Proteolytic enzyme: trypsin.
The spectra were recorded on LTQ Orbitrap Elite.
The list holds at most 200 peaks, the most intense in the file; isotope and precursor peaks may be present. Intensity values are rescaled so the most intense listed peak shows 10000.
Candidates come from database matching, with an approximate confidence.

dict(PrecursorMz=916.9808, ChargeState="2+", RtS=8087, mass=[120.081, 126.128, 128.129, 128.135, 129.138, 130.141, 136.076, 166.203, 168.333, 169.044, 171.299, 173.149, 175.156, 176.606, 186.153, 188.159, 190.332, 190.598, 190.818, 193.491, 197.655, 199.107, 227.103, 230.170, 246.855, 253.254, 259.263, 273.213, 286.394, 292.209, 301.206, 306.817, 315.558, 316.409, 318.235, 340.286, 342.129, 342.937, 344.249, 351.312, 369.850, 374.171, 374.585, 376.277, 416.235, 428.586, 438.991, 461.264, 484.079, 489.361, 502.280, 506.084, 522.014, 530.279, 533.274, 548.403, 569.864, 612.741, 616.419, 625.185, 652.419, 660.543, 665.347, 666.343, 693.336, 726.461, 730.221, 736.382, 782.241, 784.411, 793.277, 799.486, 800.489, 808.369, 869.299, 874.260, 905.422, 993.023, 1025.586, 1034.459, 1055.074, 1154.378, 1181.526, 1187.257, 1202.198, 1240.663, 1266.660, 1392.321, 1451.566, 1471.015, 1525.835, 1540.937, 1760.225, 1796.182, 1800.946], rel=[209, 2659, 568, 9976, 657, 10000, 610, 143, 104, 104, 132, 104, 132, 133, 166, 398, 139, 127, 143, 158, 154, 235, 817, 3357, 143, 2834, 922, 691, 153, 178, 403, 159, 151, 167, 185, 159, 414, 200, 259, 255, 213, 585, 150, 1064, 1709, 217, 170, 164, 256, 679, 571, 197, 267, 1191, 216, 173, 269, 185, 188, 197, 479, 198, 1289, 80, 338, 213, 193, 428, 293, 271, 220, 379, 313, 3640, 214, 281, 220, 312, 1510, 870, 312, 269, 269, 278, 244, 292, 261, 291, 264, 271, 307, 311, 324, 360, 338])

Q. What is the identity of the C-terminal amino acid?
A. Lysine (K)

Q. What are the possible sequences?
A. [TMT6plex]-ADNYDPEFYLK[TMT6plex]
Confidence: 99%

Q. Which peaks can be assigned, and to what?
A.
120.08	F immonium
126.13	reporter ion
128.13	reporter ion
128.14	reporter ion
129.14	reporter ion
130.14	reporter ion
136.08	Y immonium
230.17	whole tag
273.21	a1
301.21	b1
342.13	internal-DPE
374.17	internal-PEF
376.28	y1
416.24	b2
489.36	y2
502.28	a3
530.28	b3
652.42	y3
665.35	a4
693.34	b4
799.49	y4
800.49	y4 isotope
808.37	b5
905.42	b6
1025.59	y6
1034.46	b7
1181.53	b8

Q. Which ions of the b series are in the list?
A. b1, b2, b3, b4, b5, b6, b7 and b8.

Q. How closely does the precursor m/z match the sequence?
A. Computed m/z 916.9772, giving +3.9 ppm error.

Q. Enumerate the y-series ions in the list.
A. y1, y2, y3, y4 and y6.

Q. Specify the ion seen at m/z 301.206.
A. m/z 301.206 is labelled b1, which refers to the first residue (A), charge 1+.